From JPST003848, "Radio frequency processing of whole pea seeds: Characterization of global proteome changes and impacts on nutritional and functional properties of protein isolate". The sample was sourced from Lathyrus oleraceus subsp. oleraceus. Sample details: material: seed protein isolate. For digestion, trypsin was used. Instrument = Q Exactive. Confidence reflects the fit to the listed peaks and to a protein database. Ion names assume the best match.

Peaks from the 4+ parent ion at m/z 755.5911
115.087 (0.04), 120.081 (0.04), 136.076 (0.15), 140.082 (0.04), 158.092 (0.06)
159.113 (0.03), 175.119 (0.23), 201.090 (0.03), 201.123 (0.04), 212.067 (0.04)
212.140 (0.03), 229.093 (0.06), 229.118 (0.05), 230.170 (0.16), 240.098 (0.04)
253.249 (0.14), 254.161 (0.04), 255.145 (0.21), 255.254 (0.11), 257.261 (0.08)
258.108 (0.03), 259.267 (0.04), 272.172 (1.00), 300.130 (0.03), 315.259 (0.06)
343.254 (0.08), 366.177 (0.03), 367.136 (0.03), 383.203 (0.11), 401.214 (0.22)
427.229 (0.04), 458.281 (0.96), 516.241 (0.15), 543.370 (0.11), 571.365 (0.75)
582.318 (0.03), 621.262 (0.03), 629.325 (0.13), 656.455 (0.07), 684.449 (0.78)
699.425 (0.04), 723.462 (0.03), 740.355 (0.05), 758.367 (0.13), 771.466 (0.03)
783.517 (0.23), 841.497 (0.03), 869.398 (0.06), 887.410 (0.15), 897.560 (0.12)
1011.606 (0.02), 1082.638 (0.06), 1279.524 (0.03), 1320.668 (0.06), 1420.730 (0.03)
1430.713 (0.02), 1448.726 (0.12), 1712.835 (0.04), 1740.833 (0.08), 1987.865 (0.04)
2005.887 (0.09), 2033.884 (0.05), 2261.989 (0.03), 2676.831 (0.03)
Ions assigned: 175.119 (y1); 272.172 (y2); 401.214 (y3); 516.241 (y4); 629.325 (y5); 758.367 (y6); 887.410 (y7); 1279.524 (y11); 343.254 (b1); 458.281 (b2); 571.365 (b3); 684.449 (b4); 783.517 (b5); 897.560 (b6); 1011.606 (b7); 1082.638 (b8); 1320.668 (b10); 1448.726 (b11); 1740.833 (b13); 2033.884 (b16); 2261.989 (b18); 158.092 (y1-NH3); 254.161 (y2-H2O); 255.145 (y2-NH3); 383.203 (y3-H2O); 740.355 (y6-H2O); 869.398 (y7-H2O); 1430.713 (b11-H2O); 315.259 (a1); 543.370 (a3); 656.455 (a4); 1420.730 (a11); 1712.835 (a13); 2005.887 (a16); 201.123 (int. DI-CO); 229.093 (int. NN); 229.118 (int. DI); 300.130 (int. NNA); 136.076 (Imm-Y); 230.170 (whole tag)
Peptide candidates:
  [TMT6plex]-IDILVNNAAEQYEC[Methylthio]GSVEEIDEPR + a calcium ion in place of two protons (+37.947 Da) (site open) | 0.40
Measured neutral mass: 3018.335 Da